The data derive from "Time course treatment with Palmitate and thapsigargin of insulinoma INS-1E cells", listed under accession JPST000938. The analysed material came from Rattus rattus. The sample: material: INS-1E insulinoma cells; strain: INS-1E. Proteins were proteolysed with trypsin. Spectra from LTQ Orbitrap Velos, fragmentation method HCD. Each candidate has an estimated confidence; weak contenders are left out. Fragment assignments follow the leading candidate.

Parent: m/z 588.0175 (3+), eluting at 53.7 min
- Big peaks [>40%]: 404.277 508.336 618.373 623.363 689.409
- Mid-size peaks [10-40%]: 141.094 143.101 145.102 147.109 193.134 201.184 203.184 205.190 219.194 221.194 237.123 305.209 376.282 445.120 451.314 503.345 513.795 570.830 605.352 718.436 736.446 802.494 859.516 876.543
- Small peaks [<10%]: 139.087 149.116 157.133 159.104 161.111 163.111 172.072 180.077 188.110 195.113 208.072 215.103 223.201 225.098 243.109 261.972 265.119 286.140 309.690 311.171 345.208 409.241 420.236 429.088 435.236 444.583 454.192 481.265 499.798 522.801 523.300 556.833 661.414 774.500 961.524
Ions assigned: no ion series assigned
Peptide call: unidentified
Precursor neutral mass: 1761.031 Da